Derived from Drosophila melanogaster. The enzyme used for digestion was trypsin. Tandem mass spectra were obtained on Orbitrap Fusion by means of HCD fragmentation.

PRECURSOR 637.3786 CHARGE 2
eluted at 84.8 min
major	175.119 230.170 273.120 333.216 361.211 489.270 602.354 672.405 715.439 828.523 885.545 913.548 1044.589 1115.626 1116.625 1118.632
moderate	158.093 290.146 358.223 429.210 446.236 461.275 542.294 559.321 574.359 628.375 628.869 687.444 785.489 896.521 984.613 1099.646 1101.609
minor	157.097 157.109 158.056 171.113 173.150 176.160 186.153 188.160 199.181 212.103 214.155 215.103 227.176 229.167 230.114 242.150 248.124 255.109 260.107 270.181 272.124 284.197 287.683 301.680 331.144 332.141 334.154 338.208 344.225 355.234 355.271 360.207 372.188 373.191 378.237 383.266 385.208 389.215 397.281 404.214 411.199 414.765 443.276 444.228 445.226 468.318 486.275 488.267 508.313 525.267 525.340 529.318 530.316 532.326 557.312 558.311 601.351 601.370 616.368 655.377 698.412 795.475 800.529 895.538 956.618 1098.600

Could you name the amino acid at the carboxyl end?
R (arginine).

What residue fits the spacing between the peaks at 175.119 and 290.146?
The difference is 115.027, which corresponds to aspartate (D), residue mass 115.027.

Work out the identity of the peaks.
157.097	int. GV
157.109	y1-H2O
158.093	y1-NH3
171.113	int. LG
175.119	y1
199.181	int. II-CO
214.155	int. QI-CO
215.103	int. VD
227.176	int. II
230.170	whole tag
242.150	int. QI
270.181	int. LGV
272.124	int. GVD
273.120	y2-NH3
284.197	int. ILG
290.146	y2
333.216	a1
355.234	int. QII
361.211	b1
372.188	y3-NH3
383.266	int. ILGV
385.208	int. LGVD
389.215	y3
397.281	int. IILG
429.210	y4-NH3
446.236	y4
461.275	a2
468.318	int. QIIL
489.270	b2
542.294	y5-NH3
559.321	y5
574.359	a3
602.354	b3
628.375	prec-H2O²⁺
628.869	prec-NH3²⁺
655.377	y6-NH3
672.405	y6
687.444	a4
698.412	b4-NH3
715.439	b4
785.489	y7
800.529	a5
828.523	b5
885.545	b6
895.538	y8-H2O
896.521	y8-NH3
913.548	y8
956.618	a7
984.613	b7
1099.646	b8

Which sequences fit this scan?
(tmt)-MQIILGVDR
Reliability: 99%

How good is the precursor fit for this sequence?
Computed m/z 637.3786, giving 0.0 ppm error.

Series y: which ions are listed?
y1, y2, y3, y4, y5, y6, y7 and y8.